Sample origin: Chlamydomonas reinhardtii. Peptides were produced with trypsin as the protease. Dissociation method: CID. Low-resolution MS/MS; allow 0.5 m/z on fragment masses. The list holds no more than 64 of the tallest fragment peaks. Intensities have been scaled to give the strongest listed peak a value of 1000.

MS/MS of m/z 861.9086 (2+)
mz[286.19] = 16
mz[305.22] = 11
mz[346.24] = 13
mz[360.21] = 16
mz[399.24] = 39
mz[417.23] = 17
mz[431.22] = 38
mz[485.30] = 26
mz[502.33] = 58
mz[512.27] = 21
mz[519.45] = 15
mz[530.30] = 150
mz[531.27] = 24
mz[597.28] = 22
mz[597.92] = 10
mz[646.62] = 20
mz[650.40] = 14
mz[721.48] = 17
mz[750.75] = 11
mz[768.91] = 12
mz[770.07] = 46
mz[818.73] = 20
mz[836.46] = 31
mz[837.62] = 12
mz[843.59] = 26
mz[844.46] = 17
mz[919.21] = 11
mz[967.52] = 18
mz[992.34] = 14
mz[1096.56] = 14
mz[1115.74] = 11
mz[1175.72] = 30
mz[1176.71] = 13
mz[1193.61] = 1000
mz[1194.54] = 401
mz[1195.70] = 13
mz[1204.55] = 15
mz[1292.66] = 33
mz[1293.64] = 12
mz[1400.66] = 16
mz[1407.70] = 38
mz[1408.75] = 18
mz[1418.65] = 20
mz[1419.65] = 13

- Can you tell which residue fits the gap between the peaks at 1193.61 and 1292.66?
  Peak-to-peak difference 99.05; matches valine (V), residue mass 99.07.

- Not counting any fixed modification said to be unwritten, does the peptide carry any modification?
  None.

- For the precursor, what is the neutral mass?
  Take the m/z, subtract 1.00728, multiply what remains by 2, and you get 1721.803 Da.

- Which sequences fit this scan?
  ALMDVPEMDAMTIGTK
Certainty: very high, 99%
Competing matches: nothing close

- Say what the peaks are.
  y3+ (305.22) | y6+ (650.40) | y8+ (836.46) | y11+ (1193.61) | y11++ (597.28) | y12+ (1292.66) | y13+ (1407.70) | y14++ (770.07) | b4+ (431.22) | b5+ (530.30) | b11+ (1204.55) | b13+ (1418.65) | y11-H2O+ (1175.72) | b5-H2O+ (512.27) | b13-H2O+ (1400.66) | b5+ M+1 (531.27) | y8+ M+1 (837.62) | y11-H2O+ M+1 (1176.71) | y11+ M+1 (1194.54) | y12+ M+1 (1293.64) | y13+ M+1 (1408.75) | b13+ M+1 (1419.65)

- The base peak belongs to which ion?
  The identity of the m/z 1193.61 peak is y11+: the last 11 residues (PEMDAMTIGTK), charge 1+.

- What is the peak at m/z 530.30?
  m/z 530.30 is b5+: the first 5 residues (ALMDV), charge 1+.

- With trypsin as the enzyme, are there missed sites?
  Zero missed sites.

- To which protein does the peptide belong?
  Uncharacterized protein (CHLRE_14g628350v5, A8IV05), residues 188 to 203.